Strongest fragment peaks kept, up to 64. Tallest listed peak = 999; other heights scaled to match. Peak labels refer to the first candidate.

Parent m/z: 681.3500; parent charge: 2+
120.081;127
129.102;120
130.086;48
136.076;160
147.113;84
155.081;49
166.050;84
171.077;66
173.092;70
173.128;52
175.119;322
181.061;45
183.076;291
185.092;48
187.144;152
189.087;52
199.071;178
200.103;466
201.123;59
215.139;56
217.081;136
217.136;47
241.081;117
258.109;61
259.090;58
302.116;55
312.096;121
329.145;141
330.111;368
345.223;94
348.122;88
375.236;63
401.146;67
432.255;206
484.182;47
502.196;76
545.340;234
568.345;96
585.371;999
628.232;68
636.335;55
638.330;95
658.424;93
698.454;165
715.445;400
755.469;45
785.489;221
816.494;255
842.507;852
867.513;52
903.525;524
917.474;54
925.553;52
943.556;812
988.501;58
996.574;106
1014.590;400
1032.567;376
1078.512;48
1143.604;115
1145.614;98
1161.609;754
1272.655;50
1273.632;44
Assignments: 1161.609 [y11] | 903.525 [y9] | 200.103 [b2] | 715.445 [y7] | 1032.567 [y10] | 175.119 [y1] | 183.076 [b2-NH3] | 816.494 [y8] | 545.340 [y5] | 432.255 [y4] | 329.145 [b3] | 1143.604 [y11-H2O] | 345.223 [y3] | 658.424 [y6] | 636.335 [y12-H2O++]
Likeliest peptide: AQEESTGLLSGLR selected as M+1 - high
PTMs: none; Elemental formula: C56H97N17O22; Theoretical neutral mass: 1359.6994 Da; Share of listed intensity explained: 38%; From protein: General transcription factor IIH subunit 4 (GTF2H4, Q92759); Residues: 82-94; Stretches of unproven order: A1-Q2, G11-L12
Probably mixed in: ESMATGSIPITVR, charge 2, m/z 681.36; its peaks: 217.081 [b2] | 348.122 [b3] | 375.236 [y3] | 585.371 [y5] | 698.454 [y6] | 785.489 [y7] | 842.507 [y8] | 943.556 [y9] | 1014.590 [y10]

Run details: Source organism: Homo sapiens. Recorded for this sample: run type: fraction series; strain: HEK293; material: cells; dose: 250 µg peptide; fraction: 03. Cleavage enzyme: trypsin. Precursors were fragmented using HCD.